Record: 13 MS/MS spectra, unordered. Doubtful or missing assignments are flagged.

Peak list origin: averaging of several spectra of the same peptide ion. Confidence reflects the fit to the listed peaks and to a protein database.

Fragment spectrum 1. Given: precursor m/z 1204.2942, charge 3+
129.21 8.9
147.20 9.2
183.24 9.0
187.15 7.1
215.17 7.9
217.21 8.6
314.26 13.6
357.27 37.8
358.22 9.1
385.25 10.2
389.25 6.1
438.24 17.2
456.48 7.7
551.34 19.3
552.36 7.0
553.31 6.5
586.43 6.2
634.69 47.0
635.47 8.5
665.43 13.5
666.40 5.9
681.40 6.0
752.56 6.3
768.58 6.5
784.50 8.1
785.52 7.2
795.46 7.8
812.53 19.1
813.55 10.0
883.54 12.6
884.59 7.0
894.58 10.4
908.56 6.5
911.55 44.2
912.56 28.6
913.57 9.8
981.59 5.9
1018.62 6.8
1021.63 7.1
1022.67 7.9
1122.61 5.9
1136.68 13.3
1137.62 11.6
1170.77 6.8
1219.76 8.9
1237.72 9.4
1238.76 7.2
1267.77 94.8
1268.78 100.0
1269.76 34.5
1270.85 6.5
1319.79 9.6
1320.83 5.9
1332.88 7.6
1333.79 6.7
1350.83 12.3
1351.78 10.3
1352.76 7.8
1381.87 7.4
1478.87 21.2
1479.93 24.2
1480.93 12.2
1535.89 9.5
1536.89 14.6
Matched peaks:
129.21 → y1-H2O
147.20 → y1
187.15 → a2
215.17 → b2
314.26 → b3
357.27 → y3
358.22 → y3 isotope
385.25 → b4
456.48 → y4
634.69 → y11 2+
768.58 → b15 2+
812.53 → y7-H2O
908.56 → b9
1021.63 → b10
1136.68 → b11
1137.62 → b11 isotope
1170.77 → y32 3+
1219.76 → b12-H2O
1237.72 → b12
1238.76 → b12 isotope
1268.78 → y11
1269.76 → y11 isotope
1332.88 → b13-H2O
1333.79 → b13-H2O isotope
1350.83 → b13
1351.78 → b13 isotope
1381.87 → y12
1478.87 → b14
1479.93 → b14 isotope
1535.89 → b15
Likeliest peptide: TLVAIGTHDLDTLQGPFSYEALPPN[Deamidated]EINFVPLK, probability 45%; else TLVAIGTHDLDTLQGPFSYEALPPNEIN[Deamidated]FVPLK, probability 30%; else TLVAIGTHDLDTLQ[Deamidated]GPFSYEALPPNEINFVPLK, probability 20%
These differ only in where the modification sits.

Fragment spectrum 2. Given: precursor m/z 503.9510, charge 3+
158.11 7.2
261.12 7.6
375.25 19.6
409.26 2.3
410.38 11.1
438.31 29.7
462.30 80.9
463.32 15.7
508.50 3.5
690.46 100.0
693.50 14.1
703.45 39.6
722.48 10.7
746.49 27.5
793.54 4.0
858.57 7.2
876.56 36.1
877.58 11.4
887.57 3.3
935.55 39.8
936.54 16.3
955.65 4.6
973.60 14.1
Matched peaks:
158.11 → y1-NH3
375.25 → y3
438.31 → b4
462.30 → y4
463.32 → y4 isotope
690.46 → y6
693.50 → a7
703.45 → b7-H2O
858.57 → y8-H2O
876.56 → y8
877.58 → y8 isotope
935.55 → b9
936.54 → b9 isotope
955.65 → y9-H2O
973.60 → y9
Likeliest peptide: RPPSVPSVDLSSLR, probability 99%
Modifications: none | Bond coverage: 7 of 13

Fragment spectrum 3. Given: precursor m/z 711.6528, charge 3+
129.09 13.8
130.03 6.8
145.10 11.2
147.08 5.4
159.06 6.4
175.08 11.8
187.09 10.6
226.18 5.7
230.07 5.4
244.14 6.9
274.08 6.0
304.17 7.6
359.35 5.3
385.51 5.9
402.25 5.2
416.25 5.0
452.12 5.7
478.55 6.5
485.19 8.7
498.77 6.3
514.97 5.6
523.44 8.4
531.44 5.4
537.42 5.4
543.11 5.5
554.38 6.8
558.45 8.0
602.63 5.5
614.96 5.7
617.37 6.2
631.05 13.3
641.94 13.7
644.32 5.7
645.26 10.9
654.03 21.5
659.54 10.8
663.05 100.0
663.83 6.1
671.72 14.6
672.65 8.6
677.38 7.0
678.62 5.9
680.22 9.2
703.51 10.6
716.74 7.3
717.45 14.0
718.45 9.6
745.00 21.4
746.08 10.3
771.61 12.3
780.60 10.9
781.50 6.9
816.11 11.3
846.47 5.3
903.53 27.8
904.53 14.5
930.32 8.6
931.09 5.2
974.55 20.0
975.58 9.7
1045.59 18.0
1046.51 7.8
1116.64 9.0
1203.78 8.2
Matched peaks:
145.10 → b2
175.08 → y1
359.35 → y6 2+
402.25 → y3
485.19 → b6-H2O
523.44 → y10 2+
531.44 → y4
602.63 → y12 2+
631.05 → y13 2+
644.32 → b17 2+
645.26 → b8
659.54 → y14 2+
717.45 → y6
745.00 → y16 2+
771.61 → y17-H2O 2+
780.60 → y17 2+
816.11 → y18 2+
846.47 → y7
903.53 → y8
904.53 → y8 isotope
974.55 → y9
975.58 → y9 isotope
1045.59 → y10
1046.51 → y10 isotope
1116.64 → y11
1203.78 → y12
Likeliest peptide: SGEGGDAAGNGGSAAAGEGEEKVR, probability 99%
Modifications: none | Bond coverage: 16 of 23

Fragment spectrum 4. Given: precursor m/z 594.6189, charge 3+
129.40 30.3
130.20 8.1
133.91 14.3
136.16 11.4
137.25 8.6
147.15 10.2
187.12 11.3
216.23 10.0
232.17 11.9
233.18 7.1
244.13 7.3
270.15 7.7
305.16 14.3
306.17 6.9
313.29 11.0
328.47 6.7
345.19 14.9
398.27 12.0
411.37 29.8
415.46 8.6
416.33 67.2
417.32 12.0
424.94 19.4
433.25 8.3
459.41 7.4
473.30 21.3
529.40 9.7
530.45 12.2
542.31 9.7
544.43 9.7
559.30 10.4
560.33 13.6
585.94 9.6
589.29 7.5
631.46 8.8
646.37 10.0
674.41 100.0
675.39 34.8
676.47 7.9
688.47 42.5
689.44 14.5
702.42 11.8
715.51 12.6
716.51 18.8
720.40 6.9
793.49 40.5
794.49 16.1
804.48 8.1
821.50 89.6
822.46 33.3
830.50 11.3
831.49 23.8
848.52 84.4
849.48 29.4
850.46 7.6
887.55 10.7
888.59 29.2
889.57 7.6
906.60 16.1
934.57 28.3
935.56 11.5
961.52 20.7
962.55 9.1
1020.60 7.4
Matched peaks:
147.15 → y1
244.13 → y2-H2O
313.29 → b3
398.27 → y4-H2O
411.37 → b7 2+
416.33 → y4
417.32 → y4 isotope
424.94 → y8 2+
473.30 → b4
542.31 → b5-H2O
544.43 → y5
560.33 → b5
631.46 → y6
646.37 → a6 or y12-H2O 2+
674.41 → b6
675.39 → b6 isotope
688.47 → y7
689.44 → y7 isotope
793.49 → a7
804.48 → b7-NH3 or y15-H2O 2+
821.50 → b7
822.46 → b7 isotope
830.50 → y8-H2O
831.49 → y8-NH3
848.52 → y8
849.48 → y8 isotope
934.57 → b8
935.56 → b8 isotope
961.52 → y9
962.55 → y9 isotope
Likeliest peptide: RGVC[Carbamidomethyl]SNFLC[Carbamidomethyl]GSKPGDK, probability 99%
Modifications: carbamidomethylation on C4 and carbamidomethylation on C9 | Bond coverage: 11 of 15

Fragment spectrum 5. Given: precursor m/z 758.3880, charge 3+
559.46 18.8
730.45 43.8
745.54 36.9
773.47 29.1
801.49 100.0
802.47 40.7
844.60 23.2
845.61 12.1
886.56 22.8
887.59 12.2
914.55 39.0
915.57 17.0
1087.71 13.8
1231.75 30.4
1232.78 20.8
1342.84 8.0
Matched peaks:
559.46 → y5
730.45 → b7
745.54 → y6
773.47 → a8
801.49 → b8
802.47 → b8 isotope
844.60 → y7
845.61 → y7 isotope
886.56 → a9
914.55 → b9 or b17 2+
1087.71 → y9
1231.75 → y11
1232.78 → y11 isotope
1342.84 → y12-NH3
Likeliest peptide: RMNAEGAALQGSGWVWLALDK, probability 90%
Modifications: none | Bond coverage: 7 of 20

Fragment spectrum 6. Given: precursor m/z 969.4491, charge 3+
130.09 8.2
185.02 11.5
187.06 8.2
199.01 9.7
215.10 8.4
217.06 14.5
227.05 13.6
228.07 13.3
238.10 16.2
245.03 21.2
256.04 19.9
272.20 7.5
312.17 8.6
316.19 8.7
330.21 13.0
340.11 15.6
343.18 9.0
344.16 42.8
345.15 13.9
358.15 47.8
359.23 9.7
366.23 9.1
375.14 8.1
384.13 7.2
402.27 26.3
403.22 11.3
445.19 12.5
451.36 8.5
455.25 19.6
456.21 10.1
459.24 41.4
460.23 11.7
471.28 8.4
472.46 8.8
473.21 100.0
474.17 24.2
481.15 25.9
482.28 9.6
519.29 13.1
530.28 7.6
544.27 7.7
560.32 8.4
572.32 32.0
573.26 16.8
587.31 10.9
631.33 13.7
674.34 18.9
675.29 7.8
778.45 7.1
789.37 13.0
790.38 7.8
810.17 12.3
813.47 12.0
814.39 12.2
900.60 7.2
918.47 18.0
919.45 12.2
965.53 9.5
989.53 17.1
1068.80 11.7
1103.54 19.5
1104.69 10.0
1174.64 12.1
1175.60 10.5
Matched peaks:
130.09 → y1-NH3
185.02 → b2-H2O
316.19 → b3
384.13 → y4-H2O
402.27 → y4
459.24 → y5
460.23 → y5 isotope
587.31 → y7
674.34 → y8
675.29 → y8 isotope
789.37 → y9
790.38 → y9 isotope
810.17 → y17 2+
918.47 → y10
919.45 → y10 isotope
989.53 → y11
1068.80 → y22 2+
1103.54 → y12
1104.69 → y12 isotope
1174.64 → y13
1175.60 → y13 isotope
Likeliest peptide: SDLDVQLPSAFDPFAEANAEDSGAGPGTK, probability 90%
Modifications: none | Bond coverage: 12 of 28

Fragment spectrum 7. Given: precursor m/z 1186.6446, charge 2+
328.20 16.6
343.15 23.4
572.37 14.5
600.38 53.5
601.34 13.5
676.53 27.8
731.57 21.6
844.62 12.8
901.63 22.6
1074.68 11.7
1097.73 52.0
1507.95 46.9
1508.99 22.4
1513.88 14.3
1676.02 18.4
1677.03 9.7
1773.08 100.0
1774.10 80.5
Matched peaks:
572.37 → a6
600.38 → b6
601.34 → b6 isotope
731.57 → y7
844.62 → y8
901.63 → y9
1097.73 → y11
1507.95 → y15
1508.99 → y15 isotope
1676.02 → y17
1677.03 → y17 isotope
1773.08 → y18
1774.10 → y18 isotope
Likeliest peptide: SADINVPPAPANQPVGLGATLELK, probability 90%
Modifications: none | Bond coverage: 7 of 23

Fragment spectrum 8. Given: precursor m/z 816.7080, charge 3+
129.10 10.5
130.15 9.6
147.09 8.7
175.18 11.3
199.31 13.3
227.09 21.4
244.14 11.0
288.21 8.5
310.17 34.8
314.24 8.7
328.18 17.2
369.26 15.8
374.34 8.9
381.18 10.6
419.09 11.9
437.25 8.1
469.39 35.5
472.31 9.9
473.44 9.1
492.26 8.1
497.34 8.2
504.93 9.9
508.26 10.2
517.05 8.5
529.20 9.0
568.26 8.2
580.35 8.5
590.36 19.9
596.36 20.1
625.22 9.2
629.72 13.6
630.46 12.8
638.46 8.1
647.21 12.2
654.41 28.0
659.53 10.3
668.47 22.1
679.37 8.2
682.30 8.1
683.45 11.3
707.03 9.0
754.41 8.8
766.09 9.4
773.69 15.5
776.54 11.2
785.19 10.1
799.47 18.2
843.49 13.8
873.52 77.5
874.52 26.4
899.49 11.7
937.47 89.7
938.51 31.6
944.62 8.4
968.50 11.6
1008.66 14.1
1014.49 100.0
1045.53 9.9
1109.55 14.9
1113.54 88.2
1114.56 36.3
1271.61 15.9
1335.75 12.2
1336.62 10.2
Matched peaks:
129.10 → a1
175.18 → y1
369.26 → b3
469.39 → y3 or y8 2+
497.34 → b5
504.93 → y9 2+
580.35 → y4-NH3
596.36 → b6
654.41 → y5
659.53 → y12-H2O 2+
668.47 → y12 2+
683.45 → b7
899.49 → b9
937.47 → y8
938.51 → y8 isotope
1014.49 → b10
1109.55 → y10
1113.54 → b11
1114.56 → b11 isotope
1335.75 → y12
1336.62 → y12 isotope
Likeliest peptide: RPDGAVSTN[Deamidated]DVPETAPADGQFM[Oxidation]R, probability 99%
Modifications: deamidation on N9 and oxidation on M22 | Bond coverage: 12 of 22

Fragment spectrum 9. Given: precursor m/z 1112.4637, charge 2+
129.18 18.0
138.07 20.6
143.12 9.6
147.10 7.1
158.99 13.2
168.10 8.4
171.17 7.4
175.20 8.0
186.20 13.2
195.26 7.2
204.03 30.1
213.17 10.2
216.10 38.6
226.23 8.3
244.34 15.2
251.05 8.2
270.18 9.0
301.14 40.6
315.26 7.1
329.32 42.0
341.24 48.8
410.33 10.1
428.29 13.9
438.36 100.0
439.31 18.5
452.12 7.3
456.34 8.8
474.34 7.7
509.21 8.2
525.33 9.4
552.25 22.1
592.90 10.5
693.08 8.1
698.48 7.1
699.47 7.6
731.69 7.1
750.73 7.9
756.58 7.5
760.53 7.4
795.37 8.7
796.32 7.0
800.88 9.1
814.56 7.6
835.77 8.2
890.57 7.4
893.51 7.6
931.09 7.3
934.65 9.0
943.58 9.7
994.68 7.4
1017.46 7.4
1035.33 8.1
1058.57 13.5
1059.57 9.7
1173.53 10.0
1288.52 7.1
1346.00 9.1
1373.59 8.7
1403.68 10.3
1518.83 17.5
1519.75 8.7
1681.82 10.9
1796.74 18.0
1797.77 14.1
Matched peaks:
129.18 → y1-H2O
147.10 → y1
158.99 → b2
216.10 → b3
226.23 → y2-H2O
244.34 → y2
301.14 → a4
329.32 → b4
341.24 → y3
410.33 → b5-H2O
428.29 → b5
438.36 → y4
439.31 → y4 isotope
525.33 → b6-H2O
552.25 → y5
699.47 → y6
814.56 → y7
943.58 → y8
1058.57 → y9
1059.57 → y9 isotope
1173.53 → y10
1288.52 → y11
1403.68 → y12
1518.83 → y13
1519.75 → y13 isotope
1681.82 → y14
1796.74 → y15
1797.77 → y15 isotope
Likeliest peptide: SAGLVDYDDDDDEDFNPPPK, probability 99%
Modifications: none | Bond coverage: 18 of 19

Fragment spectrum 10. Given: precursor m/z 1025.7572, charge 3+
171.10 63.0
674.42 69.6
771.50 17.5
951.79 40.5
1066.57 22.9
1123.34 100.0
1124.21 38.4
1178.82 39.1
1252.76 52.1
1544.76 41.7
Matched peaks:
171.10 → b2
674.42 → y5
771.50 → y6-H2O
951.79 → y15 2+
1123.34 → y18 2+
1178.82 → y19-H2O 2+
1544.76 → y12
Likeliest peptide: VAGDDDEEDIDDLEHEFNIDDENQQR, probability 60%

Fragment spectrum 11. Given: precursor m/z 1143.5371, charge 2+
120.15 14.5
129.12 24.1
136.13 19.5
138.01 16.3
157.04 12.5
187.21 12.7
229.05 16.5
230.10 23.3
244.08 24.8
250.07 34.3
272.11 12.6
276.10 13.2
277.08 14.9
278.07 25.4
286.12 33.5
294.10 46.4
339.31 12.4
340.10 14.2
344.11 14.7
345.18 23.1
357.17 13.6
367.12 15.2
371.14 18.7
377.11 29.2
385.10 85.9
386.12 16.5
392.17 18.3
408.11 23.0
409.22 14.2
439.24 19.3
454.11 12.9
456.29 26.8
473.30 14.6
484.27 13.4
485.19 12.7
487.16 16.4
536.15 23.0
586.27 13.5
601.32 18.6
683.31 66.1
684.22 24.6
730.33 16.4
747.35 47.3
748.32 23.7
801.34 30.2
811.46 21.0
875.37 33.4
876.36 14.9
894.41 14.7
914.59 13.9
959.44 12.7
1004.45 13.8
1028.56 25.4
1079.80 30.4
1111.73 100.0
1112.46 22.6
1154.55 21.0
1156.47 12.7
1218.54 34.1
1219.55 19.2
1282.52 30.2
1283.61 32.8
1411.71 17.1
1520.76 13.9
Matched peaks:
120.15 → immonium F
129.12 → a2 or y1-H2O
136.13 → immonium Y
157.04 → b2
276.10 → y2-H2O
277.08 → y2-NH3
294.10 → y2
357.17 → a4
367.12 → b4-H2O
385.10 → b4
386.12 → b4 isotope
392.17 → y3-NH3
456.29 → a5
484.27 → b5
730.33 → y7-NH3
747.35 → y7
748.32 → y7 isotope
875.37 → y8 or b8
1004.45 → b9 or y9-H2O
1282.52 → y11
Likeliest peptide: VGLDVFEDEPYM[Oxidation]KPGLADM[Oxidation]K, probability 90%
Modifications: oxidation on M12 and oxidation on M19 | Bond coverage: 6 of 19

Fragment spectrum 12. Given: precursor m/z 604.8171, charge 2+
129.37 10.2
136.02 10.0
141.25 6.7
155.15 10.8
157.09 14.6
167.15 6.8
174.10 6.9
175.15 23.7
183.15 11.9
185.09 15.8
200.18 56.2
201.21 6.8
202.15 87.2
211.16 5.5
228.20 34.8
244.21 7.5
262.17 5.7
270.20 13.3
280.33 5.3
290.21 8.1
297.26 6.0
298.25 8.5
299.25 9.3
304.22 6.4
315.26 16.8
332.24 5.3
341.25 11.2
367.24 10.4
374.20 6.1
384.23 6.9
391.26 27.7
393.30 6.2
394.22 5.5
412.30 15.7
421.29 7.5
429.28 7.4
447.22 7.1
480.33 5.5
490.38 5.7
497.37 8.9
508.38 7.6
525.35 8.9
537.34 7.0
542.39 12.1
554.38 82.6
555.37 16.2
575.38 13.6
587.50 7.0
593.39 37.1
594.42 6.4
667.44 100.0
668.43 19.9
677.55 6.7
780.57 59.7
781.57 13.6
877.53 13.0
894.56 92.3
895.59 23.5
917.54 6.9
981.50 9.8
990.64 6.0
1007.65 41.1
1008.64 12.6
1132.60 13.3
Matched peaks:
136.02 → immonium Y
174.10 → a2
175.15 → y1
185.09 → b2-NH3
202.15 → b2
297.26 → b3-H2O
298.25 → b3-NH3
304.22 → y2
315.26 → b3
374.20 → y3-NH3
391.26 → y3
412.30 → b4-NH3
429.28 → b4
525.35 → b5-NH3
537.34 → y4-NH3
542.39 → b5
554.38 → y4
555.37 → y4 isotope
667.44 → y5
668.43 → y5 isotope
780.57 → y6
781.57 → y6 isotope
877.53 → y7-NH3 or a8
894.56 → y7
895.59 → y7 isotope
990.64 → y8-NH3
1007.65 → y8
1008.64 → y8 isotope
Likeliest peptide: SNLNLLYSER, probability 99%
Modifications: none | Bond coverage: 8 of 9

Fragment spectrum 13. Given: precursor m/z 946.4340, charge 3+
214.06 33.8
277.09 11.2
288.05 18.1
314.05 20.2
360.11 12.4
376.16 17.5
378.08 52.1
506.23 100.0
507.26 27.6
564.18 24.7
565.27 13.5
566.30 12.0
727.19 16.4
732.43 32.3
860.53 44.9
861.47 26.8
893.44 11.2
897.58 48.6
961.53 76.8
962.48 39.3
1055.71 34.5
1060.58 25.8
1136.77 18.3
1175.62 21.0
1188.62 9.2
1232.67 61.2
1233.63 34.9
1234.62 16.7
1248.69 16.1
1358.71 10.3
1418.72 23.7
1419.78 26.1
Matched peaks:
360.11 → b3-H2O
378.08 → b3
506.23 → y4
507.26 → y4 isotope
564.18 → b4
727.19 → b5
732.43 → y6
860.53 → y8
861.47 → y8 isotope
897.58 → y16 2+
961.53 → y9
962.48 → y9 isotope
1055.71 → y19 2+
1060.58 → y10
1175.62 → y11
1232.67 → y12
1233.63 → y12 isotope
1418.72 → y13
1419.78 → y13 isotope
Likeliest peptide: TM[Oxidation]EWYTTN[Deamidated]PDYWGDVTGALLPHPR, probability 99%
Modifications: oxidation on M2 and deamidation on N8 | Bond coverage: 12 of 23

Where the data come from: The sample material stems from Zea mays. Fragmentation = HCD. Fragment tolerance: 0.5 m/z.